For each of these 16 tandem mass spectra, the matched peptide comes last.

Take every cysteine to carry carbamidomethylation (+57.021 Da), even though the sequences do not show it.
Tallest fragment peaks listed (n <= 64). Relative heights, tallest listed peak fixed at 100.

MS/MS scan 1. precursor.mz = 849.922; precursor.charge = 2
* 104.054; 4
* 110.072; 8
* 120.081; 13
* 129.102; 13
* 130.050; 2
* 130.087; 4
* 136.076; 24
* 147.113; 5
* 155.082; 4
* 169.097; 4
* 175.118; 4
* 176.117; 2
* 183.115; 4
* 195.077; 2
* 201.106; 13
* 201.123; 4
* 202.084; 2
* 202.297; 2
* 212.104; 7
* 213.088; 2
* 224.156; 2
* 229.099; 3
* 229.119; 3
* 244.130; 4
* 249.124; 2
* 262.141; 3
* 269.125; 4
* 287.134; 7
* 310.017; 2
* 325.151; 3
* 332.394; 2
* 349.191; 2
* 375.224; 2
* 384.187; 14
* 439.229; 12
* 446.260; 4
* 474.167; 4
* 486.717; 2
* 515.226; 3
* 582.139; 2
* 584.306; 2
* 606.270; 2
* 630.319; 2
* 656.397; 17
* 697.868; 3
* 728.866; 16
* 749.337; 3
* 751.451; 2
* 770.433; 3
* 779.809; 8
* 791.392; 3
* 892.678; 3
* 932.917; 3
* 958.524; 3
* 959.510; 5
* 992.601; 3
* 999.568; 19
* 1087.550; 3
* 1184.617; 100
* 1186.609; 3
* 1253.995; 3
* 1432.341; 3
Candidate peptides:
1) ATNPMPDTTNPIAIDK, confident
Mods: none | Protein: Uncharacterized protein (Tb11.02.4380, Q385B6)
Ion assignments: 147.113 is y1, 262.141 is y2, 375.224 is y3, 446.260 is y4, 656.397 is y6, 770.433 is y7, 1087.550 is y10, 1184.617 is y11, 287.134 is b3, 384.187 is b4, 515.226 is b5, 129.102 is y1-18, 130.087 is y1-17, 244.130 is y2-18, 584.306 is y11-17^2+, 155.082 is b2-18, 269.125 is b3-18, 201.106 is internal PM-28, 201.123 is internal ID-28, 212.104 is internal NP, 213.088 is internal PD, 229.099 is internal PM, 229.119 is internal ID, 104.054 is M immonium

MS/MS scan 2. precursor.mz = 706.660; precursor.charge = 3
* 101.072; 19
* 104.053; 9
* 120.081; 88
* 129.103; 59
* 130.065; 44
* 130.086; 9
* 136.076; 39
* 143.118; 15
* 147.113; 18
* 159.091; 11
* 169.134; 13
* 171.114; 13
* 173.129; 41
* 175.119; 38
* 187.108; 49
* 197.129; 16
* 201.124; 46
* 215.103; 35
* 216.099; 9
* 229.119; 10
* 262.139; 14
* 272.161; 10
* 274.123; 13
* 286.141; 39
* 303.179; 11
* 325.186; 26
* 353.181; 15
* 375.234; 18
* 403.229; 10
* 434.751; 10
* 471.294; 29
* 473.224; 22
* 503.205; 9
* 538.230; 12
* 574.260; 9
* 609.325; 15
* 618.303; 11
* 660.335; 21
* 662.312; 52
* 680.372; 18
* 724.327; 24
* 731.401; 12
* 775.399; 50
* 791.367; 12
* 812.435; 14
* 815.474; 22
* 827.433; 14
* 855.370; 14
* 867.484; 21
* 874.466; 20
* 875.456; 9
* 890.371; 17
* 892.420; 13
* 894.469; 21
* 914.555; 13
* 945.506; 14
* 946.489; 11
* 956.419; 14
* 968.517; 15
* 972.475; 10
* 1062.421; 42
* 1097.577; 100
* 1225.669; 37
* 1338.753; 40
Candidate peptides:
1) DVAMAALTNQFTMSVESM[+15.9949]R, probable
Mods: oxidation on M18
Ion assignments: 175.119 is y1, 538.230 is y4, 724.327 is y6, 855.370 is y7, 956.419 is y8, 215.103 is b2, 286.141 is b3, 660.335 is y6-64, 791.367 is y7-64, 892.420 is y8-64, 187.108 is a2, 274.123 is internal AMA, 101.072 is Q immonium, 104.053 is M immonium, 120.081 is F immonium

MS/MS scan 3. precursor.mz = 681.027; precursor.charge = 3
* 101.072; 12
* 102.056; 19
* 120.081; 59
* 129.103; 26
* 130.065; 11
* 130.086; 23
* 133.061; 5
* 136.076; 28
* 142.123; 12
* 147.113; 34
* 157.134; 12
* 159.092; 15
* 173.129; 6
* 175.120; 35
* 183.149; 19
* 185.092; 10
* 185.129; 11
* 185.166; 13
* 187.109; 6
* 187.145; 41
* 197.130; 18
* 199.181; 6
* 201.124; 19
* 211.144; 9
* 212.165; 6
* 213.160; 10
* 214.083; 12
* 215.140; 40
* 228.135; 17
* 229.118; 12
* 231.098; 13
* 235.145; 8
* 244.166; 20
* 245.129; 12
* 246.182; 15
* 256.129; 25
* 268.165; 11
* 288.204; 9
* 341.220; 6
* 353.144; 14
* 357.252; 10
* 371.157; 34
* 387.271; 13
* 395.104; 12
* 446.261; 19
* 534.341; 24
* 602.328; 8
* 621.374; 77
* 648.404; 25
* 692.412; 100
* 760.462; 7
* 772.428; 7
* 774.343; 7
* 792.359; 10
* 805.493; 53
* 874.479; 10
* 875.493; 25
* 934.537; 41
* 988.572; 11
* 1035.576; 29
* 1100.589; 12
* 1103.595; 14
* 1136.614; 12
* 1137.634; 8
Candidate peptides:
1) LTAGGSSMSLTTELASFVLR, confident
Mods: none | Protein: Cilia- and flagella-associated protein 206 (Tb07.2F2.600, Q57VI3)
Ion assignments: 175.120 is y1, 288.204 is y2, 387.271 is y3, 534.341 is y4, 621.374 is y5, 692.412 is y6, 805.493 is y7, 934.537 is y8, 1035.576 is y9, 215.140 is b2, 792.359 is b9, 197.130 is b2-18, 268.165 is b3-18, 774.343 is b9-18, 187.145 is a2, 157.134 is internal LA-28, 173.129 is internal SL-28, 185.129 is internal LA, 185.166 is internal VL-28, 201.124 is internal SL, 213.160 is internal VL, 231.098 is internal TE, 102.056 is E immonium, 120.081 is F immonium

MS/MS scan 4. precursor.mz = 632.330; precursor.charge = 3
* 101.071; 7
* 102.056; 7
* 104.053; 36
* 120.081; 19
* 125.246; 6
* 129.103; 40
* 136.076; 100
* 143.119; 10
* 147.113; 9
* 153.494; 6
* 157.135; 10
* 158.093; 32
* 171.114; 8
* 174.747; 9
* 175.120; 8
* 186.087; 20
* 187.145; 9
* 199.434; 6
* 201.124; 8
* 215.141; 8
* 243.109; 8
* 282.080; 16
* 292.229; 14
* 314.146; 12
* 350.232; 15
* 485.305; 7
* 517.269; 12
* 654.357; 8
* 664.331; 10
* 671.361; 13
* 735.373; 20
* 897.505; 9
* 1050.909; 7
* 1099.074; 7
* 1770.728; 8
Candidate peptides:
1) NAGAVVAALMYVADAAM[+15.9949]LK, probable
Mods: oxidation on M17 | Protein: tyrosine--tRNA ligase (Tb07.28B13.380, Q57WH7)
Ion assignments: 147.113 is y1, 664.331 is y6, 735.373 is y7, 186.087 is b2, 243.109 is b3, 314.146 is b4, 654.357 is b8, 129.103 is y1-18, 485.305 is y5-64, 158.093 is a2, 143.119 is internal AV-28, 171.114 is internal AV, 104.053 is M immonium, 136.076 is Y immonium

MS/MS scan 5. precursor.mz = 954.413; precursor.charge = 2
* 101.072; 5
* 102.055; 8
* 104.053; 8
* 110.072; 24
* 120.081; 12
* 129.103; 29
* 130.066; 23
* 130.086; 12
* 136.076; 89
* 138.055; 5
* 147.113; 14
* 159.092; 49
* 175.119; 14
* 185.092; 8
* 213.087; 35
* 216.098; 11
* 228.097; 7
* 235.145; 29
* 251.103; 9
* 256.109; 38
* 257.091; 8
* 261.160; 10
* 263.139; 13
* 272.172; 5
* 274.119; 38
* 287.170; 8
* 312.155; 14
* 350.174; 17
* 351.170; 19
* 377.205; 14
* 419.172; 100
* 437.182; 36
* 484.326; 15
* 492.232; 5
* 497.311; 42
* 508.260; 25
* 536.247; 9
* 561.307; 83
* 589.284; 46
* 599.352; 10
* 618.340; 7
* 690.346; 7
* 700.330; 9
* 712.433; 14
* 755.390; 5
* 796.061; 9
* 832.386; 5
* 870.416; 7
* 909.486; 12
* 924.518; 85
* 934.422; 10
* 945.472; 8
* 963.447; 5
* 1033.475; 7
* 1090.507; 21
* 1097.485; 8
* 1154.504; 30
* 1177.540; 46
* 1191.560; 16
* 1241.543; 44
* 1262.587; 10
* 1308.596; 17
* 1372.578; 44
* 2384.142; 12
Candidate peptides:
1) WSYVMSGYDEEPLGM[+15.9949]K, confident
Mods: oxidation on M15
Ion assignments: 147.113 is y1, 351.170 is y3, 561.307 is y5, 690.346 is y6, 934.422 is y8, 1097.485 is y9, 1154.504 is y10, 1241.543 is y11, 1372.578 is y12, 274.119 is b2, 437.182 is b3, 536.247 is b4, 129.103 is y1-18, 130.086 is y1-17, 287.170 is y3-64, 497.311 is y5-64, 755.390 is y7-64, 870.416 is y8-64, 1090.507 is y10-64, 1177.540 is y11-64, 256.109 is b2-18, 419.172 is b3-18, 508.260 is a4, 235.145 is internal YV-28, 251.103 is internal SY, 263.139 is internal YV, 350.174 is internal SYV, 102.055 is E immonium, 104.053 is M immonium, 136.076 is Y immonium, 159.092 is W immonium

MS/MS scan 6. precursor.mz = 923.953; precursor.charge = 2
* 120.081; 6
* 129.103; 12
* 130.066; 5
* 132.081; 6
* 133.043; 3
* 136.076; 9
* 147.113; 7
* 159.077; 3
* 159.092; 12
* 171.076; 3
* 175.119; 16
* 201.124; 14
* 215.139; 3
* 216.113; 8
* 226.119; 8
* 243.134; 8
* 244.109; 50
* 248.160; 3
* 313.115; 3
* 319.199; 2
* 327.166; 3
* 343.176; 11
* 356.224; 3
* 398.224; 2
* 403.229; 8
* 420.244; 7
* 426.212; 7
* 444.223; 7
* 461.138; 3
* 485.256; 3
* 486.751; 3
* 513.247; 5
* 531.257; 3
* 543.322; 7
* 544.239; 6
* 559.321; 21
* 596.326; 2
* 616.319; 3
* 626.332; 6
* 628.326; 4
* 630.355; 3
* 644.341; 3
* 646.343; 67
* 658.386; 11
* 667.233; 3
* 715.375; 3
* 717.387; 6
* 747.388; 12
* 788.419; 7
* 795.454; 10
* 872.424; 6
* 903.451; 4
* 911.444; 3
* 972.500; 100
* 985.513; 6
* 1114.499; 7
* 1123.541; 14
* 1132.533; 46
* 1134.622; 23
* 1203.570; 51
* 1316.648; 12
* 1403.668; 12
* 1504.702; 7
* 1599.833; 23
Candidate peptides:
1) GWVTSLACPQTPETATK, confident
Mods: only the fixed ones | Protein: Small ribosomal subunit protein RACK1 (P69103)
Ion assignments: 147.113 is y1, 248.160 is y2, 319.199 is y3, 420.244 is y4, 646.343 is y6, 747.388 is y7, 972.500 is y9, 486.751 is y9^2+, 1132.533 is y10, 1203.570 is y11, 1316.648 is y12, 1403.668 is y13, 244.109 is b2, 343.176 is b3, 444.223 is b4, 531.257 is b5, 644.341 is b6, 715.375 is b7, 129.103 is y1-18, 628.326 is y6-18, 426.212 is b4-18, 513.247 is b5-18, 626.332 is b6-18, 216.113 is a2, 201.124 is internal VT, 226.119 is internal PQ, 327.166 is internal PQT, 133.043 is C(cam) immonium, 159.092 is W immonium

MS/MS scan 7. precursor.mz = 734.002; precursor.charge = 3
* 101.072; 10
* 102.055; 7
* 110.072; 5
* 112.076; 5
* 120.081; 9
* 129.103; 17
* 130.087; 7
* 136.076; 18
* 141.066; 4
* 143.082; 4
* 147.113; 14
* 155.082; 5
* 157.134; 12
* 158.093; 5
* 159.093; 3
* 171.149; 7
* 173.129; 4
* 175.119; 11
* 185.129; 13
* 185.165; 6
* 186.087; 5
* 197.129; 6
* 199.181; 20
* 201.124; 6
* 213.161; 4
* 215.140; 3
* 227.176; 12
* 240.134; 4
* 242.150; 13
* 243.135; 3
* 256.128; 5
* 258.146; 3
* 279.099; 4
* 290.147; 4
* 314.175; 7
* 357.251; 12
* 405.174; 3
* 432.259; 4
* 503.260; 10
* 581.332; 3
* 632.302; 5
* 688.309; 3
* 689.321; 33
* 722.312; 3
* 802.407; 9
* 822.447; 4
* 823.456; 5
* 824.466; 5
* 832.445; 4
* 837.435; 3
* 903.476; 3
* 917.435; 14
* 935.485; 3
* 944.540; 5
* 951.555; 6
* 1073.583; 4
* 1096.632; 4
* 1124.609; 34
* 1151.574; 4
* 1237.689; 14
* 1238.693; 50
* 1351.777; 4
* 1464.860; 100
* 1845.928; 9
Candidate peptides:
1) ALELYECM[+15.9949]TGVDLGEGEAAR, probable
Mods: oxidation on M8 | Protein: Kinesin-like protein (Tb10.61.1750, Q388B7)
Ion assignments: 175.119 is y1, 503.260 is y5, 632.302 is y6, 689.321 is y7, 802.407 is y8, 917.435 is y9, 185.129 is b2, 314.175 is b3, 158.093 is y1-17, 157.134 is a2, 240.134 is internal TGV-18, 258.146 is internal TGV, 102.055 is E immonium, 136.076 is Y immonium

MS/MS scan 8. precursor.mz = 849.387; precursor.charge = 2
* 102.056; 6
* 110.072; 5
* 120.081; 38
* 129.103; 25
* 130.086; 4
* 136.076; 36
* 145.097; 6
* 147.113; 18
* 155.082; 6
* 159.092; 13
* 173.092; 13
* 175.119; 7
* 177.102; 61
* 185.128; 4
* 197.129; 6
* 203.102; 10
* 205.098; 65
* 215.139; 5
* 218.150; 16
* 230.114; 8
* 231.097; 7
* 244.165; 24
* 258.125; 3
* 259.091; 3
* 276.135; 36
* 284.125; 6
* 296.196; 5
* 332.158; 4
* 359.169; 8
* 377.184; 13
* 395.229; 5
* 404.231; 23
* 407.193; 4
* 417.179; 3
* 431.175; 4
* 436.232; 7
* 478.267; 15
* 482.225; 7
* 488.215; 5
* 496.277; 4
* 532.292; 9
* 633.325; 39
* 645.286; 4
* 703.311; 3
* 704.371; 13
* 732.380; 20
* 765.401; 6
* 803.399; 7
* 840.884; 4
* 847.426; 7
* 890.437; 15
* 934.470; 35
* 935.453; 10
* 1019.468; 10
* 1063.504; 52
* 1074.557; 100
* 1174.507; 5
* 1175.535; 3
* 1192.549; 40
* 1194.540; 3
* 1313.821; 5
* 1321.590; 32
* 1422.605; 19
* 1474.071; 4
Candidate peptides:
1) GFATEEESDVTQWAK, confident
Mods: none | Protein: Flagellar radial spoke component, putative (Tb11.02.2060, Q385W9)
Ion assignments: 147.113 is y1, 218.150 is y2, 404.231 is y3, 532.292 is y4, 633.325 is y5, 847.426 is y7, 934.470 is y8, 1063.504 is y9, 1192.549 is y10, 1321.590 is y11, 205.098 is b2, 276.135 is b3, 377.184 is b4, 129.103 is y1-18, 130.086 is y1-17, 1175.535 is y10-17, 703.311 is y12-17^2+, 258.125 is b3-18, 359.169 is b4-18, 488.215 is b5-18, 177.102 is a2, 840.884 is precursor-17^2+, 145.097 is internal AT-28, 155.082 is internal AT-18, 173.092 is internal AT, 203.102 is internal TE-28, 230.114 is internal TQ, 231.097 is internal TE, 259.091 is internal EE, 431.175 is internal ATEE, 102.056 is E immonium, 120.081 is F immonium, 159.092 is W immonium

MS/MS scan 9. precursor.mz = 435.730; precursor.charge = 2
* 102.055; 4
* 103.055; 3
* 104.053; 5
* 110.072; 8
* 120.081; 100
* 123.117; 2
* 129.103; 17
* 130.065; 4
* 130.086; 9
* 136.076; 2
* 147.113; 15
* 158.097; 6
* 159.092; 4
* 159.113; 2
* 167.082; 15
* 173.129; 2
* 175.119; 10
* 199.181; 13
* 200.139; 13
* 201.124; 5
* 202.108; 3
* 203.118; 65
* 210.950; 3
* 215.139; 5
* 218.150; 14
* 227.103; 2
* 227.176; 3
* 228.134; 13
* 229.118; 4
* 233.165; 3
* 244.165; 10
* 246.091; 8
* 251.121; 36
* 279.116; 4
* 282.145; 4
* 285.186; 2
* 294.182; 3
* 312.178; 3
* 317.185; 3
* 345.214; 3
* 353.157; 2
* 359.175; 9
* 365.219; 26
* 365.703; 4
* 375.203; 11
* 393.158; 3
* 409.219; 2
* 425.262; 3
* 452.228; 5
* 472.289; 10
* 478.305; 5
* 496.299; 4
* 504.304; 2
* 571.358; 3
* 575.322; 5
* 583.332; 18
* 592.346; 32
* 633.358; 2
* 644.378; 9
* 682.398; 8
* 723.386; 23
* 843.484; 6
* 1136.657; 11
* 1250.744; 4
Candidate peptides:
1) FMNIFAK, confident
Mods: none | Protein: DNA sliding clamp PCNA (Tb09.160.3710, Q38F34)
Ion assignments: 147.113 is y1, 218.150 is y2, 365.219 is y3, 478.305 is y4, 592.346 is y5, 723.386 is y6, 279.116 is b2, 393.158 is b3, 129.103 is y1-18, 130.086 is y1-17, 200.139 is y2-18, 201.124 is y2-17, 575.322 is y5-17, 251.121 is a2, 228.134 is internal NI, 246.091 is internal MN, 359.175 is internal MNI, 375.203 is internal NIF, 104.053 is M immonium, 120.081 is F immonium

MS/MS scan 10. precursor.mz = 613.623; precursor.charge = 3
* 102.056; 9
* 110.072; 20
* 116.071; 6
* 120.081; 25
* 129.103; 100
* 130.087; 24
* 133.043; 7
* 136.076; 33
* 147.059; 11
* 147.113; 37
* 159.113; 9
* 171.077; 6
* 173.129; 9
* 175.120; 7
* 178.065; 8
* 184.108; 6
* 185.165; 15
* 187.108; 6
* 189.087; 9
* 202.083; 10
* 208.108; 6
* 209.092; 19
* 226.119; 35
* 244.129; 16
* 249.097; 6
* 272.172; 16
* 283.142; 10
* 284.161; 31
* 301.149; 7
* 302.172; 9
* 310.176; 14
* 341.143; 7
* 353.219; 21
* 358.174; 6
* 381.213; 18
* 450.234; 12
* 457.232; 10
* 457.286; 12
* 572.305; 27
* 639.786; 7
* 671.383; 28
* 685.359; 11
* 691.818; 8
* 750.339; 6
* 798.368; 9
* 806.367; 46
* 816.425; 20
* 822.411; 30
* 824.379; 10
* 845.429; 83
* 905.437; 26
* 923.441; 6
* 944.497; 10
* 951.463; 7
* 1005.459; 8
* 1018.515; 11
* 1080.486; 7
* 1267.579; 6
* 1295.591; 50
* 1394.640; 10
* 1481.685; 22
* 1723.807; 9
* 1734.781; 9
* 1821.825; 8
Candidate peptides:
1) DKNSVTNEEHIDFYK, confident
Mods: none | Protein: Heat shock protein, mitochondrial, putative (Tb11.02.0250, Q386P5)
Ion assignments: 147.113 is y1, 310.176 is y2, 685.359 is y5, 822.411 is y6, 951.463 is y7, 1080.486 is y8, 1295.591 is y10, 1394.640 is y11, 1481.685 is y12, 798.368 is y13^2+, 1723.807 is y14, 244.129 is b2, 358.174 is b3, 1267.579 is b11, 691.818 is b12^2+, 129.103 is y1-18, 130.087 is y1-17, 639.786 is y10-17^2+, 226.119 is b2-18, 341.143 is b3-17, 171.077 is b3-17^2+, 283.142 is internal NSV-18, 301.149 is internal NSV, 102.056 is E immonium, 110.072 is H immonium, 120.081 is F immonium, 136.076 is Y immonium

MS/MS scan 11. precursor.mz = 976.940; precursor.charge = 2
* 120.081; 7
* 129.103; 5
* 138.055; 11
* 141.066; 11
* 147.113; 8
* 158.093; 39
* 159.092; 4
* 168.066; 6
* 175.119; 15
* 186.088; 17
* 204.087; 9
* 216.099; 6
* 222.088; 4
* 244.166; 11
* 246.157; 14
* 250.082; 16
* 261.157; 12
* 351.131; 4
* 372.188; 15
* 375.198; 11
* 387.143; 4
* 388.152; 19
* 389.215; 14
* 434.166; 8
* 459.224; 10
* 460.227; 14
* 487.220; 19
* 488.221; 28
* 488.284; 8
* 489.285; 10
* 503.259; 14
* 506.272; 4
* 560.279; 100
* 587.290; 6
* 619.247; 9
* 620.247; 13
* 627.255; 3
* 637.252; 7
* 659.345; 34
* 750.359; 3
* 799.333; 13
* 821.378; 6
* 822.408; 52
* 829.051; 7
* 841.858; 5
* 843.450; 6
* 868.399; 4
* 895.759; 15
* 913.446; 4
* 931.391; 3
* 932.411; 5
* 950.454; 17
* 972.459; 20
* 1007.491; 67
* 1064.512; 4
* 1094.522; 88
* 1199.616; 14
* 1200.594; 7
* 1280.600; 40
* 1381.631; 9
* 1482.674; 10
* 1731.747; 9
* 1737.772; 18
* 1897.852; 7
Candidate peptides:
1) TNPSGSESEVQSGCISWK, probable
Mods: only the fixed ones | Protein: Protein OS9-like domain-containing protein (Tb09.211.1300, Q38E25)
Ion assignments: 147.113 is y1, 750.359 is y6, 1064.512 is y9, 1280.600 is y11, 1737.772 is y16, 216.099 is b2, 129.103 is y1-18, 159.092 is W immonium

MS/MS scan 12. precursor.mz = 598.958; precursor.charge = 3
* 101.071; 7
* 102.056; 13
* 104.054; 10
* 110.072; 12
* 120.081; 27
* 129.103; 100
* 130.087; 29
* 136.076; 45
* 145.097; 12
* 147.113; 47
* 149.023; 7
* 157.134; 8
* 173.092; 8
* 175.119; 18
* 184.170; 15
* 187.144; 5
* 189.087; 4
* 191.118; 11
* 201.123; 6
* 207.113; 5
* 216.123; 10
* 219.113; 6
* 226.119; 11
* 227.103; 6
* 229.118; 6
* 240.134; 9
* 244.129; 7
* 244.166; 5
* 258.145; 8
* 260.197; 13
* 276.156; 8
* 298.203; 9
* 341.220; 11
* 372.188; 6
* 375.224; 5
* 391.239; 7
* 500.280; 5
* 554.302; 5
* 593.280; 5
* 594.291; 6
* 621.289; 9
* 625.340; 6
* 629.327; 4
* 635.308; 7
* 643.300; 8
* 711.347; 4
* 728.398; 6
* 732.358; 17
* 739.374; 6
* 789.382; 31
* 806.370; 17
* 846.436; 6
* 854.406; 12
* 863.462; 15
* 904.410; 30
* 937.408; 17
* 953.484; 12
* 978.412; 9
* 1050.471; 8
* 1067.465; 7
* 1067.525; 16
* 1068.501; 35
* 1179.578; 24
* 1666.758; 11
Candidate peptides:
1) KGGEKEVYDGPMEVEK, confident
Mods: none | Protein: Bloodstream-specific protein 2 (BS2, P12865)
Ion assignments: 147.113 is y1, 276.156 is y2, 375.224 is y3, 635.308 is y5, 732.358 is y6, 789.382 is y7, 904.410 is y8, 1067.465 is y9, 1666.758 is y15, 372.188 is b4, 500.280 is b5, 629.327 is b6, 728.398 is b7, 129.103 is y1-18, 130.087 is y1-17, 258.145 is y2-18, 226.119 is b3-17, 593.280 is precursor-17^3+, 102.056 is E immonium, 104.054 is M immonium, 136.076 is Y immonium

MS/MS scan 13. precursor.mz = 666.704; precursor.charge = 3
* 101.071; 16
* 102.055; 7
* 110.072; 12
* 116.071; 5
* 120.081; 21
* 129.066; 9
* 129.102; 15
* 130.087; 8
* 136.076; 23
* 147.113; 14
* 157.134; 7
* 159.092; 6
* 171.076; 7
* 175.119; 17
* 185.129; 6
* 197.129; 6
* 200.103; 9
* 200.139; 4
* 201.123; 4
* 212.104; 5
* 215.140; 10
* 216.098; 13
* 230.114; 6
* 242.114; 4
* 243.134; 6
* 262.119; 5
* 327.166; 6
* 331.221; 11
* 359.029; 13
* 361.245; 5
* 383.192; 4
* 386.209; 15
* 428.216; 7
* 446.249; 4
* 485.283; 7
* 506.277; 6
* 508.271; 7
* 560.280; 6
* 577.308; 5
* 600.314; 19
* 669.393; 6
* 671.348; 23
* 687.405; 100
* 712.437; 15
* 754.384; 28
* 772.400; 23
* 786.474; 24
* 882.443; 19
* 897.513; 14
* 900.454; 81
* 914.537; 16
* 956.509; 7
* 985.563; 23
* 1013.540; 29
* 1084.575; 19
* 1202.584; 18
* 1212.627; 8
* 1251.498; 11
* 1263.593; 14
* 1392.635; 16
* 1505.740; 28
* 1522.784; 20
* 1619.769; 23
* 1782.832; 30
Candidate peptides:
1) RSQLDATQLAQVPTQTLK, confident
Mods: none | Protein: 73 kDa paraflagellar rod protein (PFRC, Q26789)
Ion assignments: 147.113 is y1, 361.245 is y3, 687.405 is y6, 786.474 is y7, 914.537 is y8, 985.563 is y9, 485.283 is b4, 600.314 is b5, 671.348 is b6, 772.400 is b7, 900.454 is b8, 1013.540 is b9, 1084.575 is b10, 1212.627 is b11, 129.102 is y1-18, 130.087 is y1-17, 669.393 is y6-18, 897.513 is y8-17, 754.384 is b7-18, 882.443 is b8-18, 157.134 is internal LA-28, 185.129 is internal LA, 197.129 is internal VP, 200.103 is internal AQ, 212.104 is internal TQ-18, 215.140 is internal TL, 216.098 is internal SQ, 230.114 is internal TQ, 327.166 is internal PTQ, 428.216 is internal QLDA, 101.071 is Q immonium

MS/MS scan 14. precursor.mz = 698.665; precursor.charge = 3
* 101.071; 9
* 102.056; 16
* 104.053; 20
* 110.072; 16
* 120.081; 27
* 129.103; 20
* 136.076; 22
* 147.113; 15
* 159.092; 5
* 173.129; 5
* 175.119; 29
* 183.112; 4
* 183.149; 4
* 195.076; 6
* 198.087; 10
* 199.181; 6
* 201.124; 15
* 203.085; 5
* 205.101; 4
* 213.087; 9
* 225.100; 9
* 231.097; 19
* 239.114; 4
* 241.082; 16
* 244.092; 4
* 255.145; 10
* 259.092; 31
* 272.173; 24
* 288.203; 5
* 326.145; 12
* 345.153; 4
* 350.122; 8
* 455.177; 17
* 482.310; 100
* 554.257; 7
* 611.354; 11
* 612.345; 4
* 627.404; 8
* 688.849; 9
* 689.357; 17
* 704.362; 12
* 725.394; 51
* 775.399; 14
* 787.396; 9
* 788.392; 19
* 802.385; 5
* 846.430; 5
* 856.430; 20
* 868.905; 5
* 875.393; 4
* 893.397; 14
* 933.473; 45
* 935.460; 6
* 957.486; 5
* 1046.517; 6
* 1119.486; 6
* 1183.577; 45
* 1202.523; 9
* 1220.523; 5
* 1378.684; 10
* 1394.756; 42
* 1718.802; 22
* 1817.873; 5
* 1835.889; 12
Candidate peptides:
1) EEVDISHTPETMNEPLPR, confident
Mods: none | Protein: Retrotransposon hotspot (RHS) protein 1 (Tb927.5.295b, B2ZWB7)
Ion assignments: 175.119 is y1, 272.173 is y2, 482.310 is y4, 611.354 is y5, 725.394 is y6, 856.430 is y7, 957.486 is y8, 1183.577 is y10, 868.905 is y15^2+, 1835.889 is y16, 259.092 is b2, 255.145 is y2-17, 802.385 is y14-18^2+, 1718.802 is y15-18, 1817.873 is y16-18, 241.082 is b2-18, 455.177 is b4-18, 893.397 is b8-18, 1119.486 is b10-18, 1220.523 is b11-18, 102.056 is a1, 231.097 is a2, 173.129 is internal IS-28, 183.112 is internal IS-18, 201.124 is internal IS, 225.100 is internal SH, 239.114 is internal HT, 244.092 is internal NE, 326.145 is internal SHT, 104.053 is M immonium, 110.072 is H immonium

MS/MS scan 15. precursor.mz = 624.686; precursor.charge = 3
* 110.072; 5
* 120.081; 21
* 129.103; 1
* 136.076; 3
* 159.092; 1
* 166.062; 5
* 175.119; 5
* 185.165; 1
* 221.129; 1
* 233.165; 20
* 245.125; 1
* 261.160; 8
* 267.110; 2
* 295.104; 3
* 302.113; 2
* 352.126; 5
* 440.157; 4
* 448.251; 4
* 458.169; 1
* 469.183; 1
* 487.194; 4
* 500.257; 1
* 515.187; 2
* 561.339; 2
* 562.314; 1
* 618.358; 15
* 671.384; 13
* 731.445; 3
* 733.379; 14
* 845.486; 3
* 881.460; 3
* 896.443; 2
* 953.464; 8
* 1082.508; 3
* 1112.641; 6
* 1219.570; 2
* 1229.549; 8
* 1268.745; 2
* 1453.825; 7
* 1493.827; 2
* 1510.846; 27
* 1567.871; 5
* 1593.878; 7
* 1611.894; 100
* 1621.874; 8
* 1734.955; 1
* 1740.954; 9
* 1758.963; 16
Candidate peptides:
1) LFTGGQRPAVNIGLSVSR, confident
Mods: none | Protein: ATP synthase subunit alpha, mitochondrial (Tb427.07.7420, Q9GS23)
Ion assignments: 175.119 is y1, 448.251 is y4, 561.339 is y5, 618.358 is y6, 731.445 is y7, 845.486 is y8, 1112.641 is y11, 1268.745 is y12, 1453.825 is y14, 1510.846 is y15, 1611.894 is y16, 1758.963 is y17, 261.160 is b2, 245.125 is y2-17, 1740.954 is y17-18, 1493.827 is b15-18, 1593.878 is b16-17, 233.165 is a2, 120.081 is F immonium

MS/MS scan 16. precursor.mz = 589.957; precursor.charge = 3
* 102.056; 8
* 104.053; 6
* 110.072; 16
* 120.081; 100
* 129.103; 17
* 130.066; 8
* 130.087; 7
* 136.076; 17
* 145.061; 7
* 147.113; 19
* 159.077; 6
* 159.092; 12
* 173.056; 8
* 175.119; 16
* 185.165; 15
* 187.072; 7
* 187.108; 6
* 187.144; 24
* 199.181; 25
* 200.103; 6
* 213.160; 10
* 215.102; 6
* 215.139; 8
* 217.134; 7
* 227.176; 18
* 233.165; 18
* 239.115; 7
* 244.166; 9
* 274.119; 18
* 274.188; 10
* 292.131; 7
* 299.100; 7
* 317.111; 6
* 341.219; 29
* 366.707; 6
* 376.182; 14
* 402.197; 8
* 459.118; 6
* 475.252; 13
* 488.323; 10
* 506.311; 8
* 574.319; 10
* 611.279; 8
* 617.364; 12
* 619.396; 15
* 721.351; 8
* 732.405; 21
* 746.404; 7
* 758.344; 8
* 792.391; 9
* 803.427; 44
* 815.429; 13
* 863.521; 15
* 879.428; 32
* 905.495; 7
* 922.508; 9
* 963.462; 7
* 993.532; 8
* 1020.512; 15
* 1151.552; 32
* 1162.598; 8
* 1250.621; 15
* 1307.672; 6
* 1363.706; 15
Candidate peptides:
1) DGSGIGAAFISAM[+15.9949]VVNDK, confident
Mods: oxidation on M13 | Protein: Phosphotransferase (Tb10.70.5820, Q38C42)
Ion assignments: 147.113 is y1, 376.182 is y3, 475.252 is y4, 574.319 is y5, 721.351 is y6, 792.391 is y7, 879.428 is y8, 173.056 is b2, 317.111 is b4, 129.103 is y1-18, 130.087 is y1-17, 815.429 is y8-64, 299.100 is b4-18, 611.279 is b8-18, 758.344 is b9-18, 145.061 is a2, 200.103 is internal GAA, 104.053 is M immonium, 120.081 is F immonium

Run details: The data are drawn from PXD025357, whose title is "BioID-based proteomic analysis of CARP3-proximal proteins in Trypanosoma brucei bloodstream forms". Sample source (organism): Trypanosoma brucei. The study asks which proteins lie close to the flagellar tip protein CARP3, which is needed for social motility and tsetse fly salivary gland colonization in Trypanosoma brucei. Digestion: trypsin. The instrument in this experiment was Q Exactive. Multiply charged fragments may be listed at their singly charged m/z, since the data were charge-deconvoluted.